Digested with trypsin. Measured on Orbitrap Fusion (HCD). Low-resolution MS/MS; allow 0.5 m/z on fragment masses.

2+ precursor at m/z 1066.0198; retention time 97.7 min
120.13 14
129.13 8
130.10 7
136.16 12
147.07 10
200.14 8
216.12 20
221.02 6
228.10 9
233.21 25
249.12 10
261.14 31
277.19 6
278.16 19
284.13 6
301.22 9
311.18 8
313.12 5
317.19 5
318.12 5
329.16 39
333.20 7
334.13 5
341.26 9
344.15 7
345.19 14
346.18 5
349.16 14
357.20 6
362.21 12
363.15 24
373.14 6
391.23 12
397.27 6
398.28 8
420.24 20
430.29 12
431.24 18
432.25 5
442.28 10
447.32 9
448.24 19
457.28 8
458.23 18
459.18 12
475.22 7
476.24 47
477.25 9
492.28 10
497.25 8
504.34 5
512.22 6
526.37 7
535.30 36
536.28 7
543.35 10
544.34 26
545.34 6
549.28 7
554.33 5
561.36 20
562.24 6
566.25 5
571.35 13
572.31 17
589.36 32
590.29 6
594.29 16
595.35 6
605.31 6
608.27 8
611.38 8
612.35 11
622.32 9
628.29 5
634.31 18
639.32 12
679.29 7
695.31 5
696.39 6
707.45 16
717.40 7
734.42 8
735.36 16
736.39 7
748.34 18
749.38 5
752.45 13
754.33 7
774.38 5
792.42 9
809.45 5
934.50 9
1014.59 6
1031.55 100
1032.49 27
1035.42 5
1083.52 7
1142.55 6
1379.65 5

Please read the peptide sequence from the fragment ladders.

The precursor sits at m/z 1066.0198 with charge 2+, so the neutral mass is 2130.025 Da.

The y series is read from the C-terminus and starts from water plus a proton (19.018):
y1 147.07: +128.05 = K/Q
y2 278.16: +131.09 = M
y3 349.16: +71.00 = A
y4 420.24: +71.08 = A
y5 535.30: +115.06 = D
y6 634.31: +99.01 = V
y7 748.34: +114.03 = N
y8 934.50: +186.16 = W
y9 1031.55: +97.05 = P
y? 1379.65: +348.10 = an unassigned stretch
Taking the last y ion from MH+ leaves 751.38 = an unassigned stretch

b ions read from the N-terminal end; the starting point is a proton (1.007):
b2 261.14: +260.13 = tentatively E + M, or F + L/I, or L/I + M(+15.99), or P + Y, order unknown
b3 362.21: +101.07 = T
b4 476.24: +114.03 = N
b5 589.36: +113.12 = L/I
b6 752.45: +163.09 = Y
b7 809.45: +57.00 = G

b 809.45 plus y 1031.55 differs from the neutral mass plus two protons by 291.04 = tentatively C(+57.02) + M, or K/Q + Y, order unknown

Putting the steps together: <260.13>TNLYG<291.04>PWNVDAAM(K/Q). This is not a full sequence. Any L could be I.

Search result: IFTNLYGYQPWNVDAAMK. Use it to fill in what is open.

260.13: IF, 260.152 by calculation
291.04: YQ, 291.122 by calculation
The whole peptide comes to 2130.024 Da, against 2130.025 measured.

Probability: 0.99
Marked peaks:
m/z 120.13: immonium F
m/z 129.13: y1-H2O
m/z 136.16: immonium Y
m/z 147.07: y1
m/z 233.21: a2
m/z 261.14: b2
m/z 278.16: y2
m/z 344.15: b3-H2O
m/z 345.19: b3-NH3
m/z 349.16: y3
m/z 362.21: b3
m/z 420.24: y4
m/z 448.24: a4
m/z 458.23: b4-H2O
m/z 476.24: b4
m/z 477.25: b4 13C
m/z 535.30: y5
m/z 536.28: y5 13C
m/z 561.36: a5
m/z 571.35: b5-H2O
m/z 572.31: b5-NH3
m/z 589.36: b5
m/z 590.29: b5 13C
m/z 634.31: y6
m/z 734.42: b6-H2O
m/z 735.36: b6-NH3
m/z 736.39: b6-NH3 13C
m/z 748.34: y7
m/z 749.38: y7 13C
m/z 752.45: b6
m/z 792.42: b7-NH3
m/z 809.45: b7
m/z 934.50: y8
m/z 1031.55: y9
m/z 1032.49: y9 13C
m/z 1083.52: b9-NH3
m/z 1142.55: y10-NH3
m/z 1379.65: y12